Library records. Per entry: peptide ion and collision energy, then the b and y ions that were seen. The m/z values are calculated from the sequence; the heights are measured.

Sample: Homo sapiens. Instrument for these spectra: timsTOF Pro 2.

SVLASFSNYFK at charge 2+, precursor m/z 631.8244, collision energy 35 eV
300.192	47	b3
371.229	34	b4
457.245	41	y3
458.261	16	b5
571.287	27	y4
605.329	16	b6
658.320	28	y5
692.361	17	b7
805.388	29	y6
806.404	22	b8
892.420	100	y7
963.457	60	y8
1076.541	39	y9

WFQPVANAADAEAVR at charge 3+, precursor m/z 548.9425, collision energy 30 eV
345.224	23	y3
462.214	18	b3
474.267	21	y4
494.246	27	y10++
545.304	44	y5
592.307	34	y12++
658.335	63	b5
660.331	100	y6
729.372	43	b6
731.368	80	y7
802.405	23	y8
843.415	21	b7
914.452	20	b8
916.448	11	y9
987.485	24	y10

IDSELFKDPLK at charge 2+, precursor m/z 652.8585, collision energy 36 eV
229.118	63	b2
357.250	100	y3
445.193	64	b4
472.277	34	y4
747.440	50	y6
860.524	30	y7
948.467	43	b8
989.567	35	y8
1045.520	18	b9
1076.599	40	y9

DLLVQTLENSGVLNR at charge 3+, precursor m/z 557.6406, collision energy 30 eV
229.118	93	b2
342.202	70	b3
402.246	92	y3
441.271	100	b4
501.272	44	y9++
501.314	77	y4
558.336	95	y5
645.368	100	y6
670.377	92	b6
759.411	70	y7
888.453	55	y8
912.504	78	b8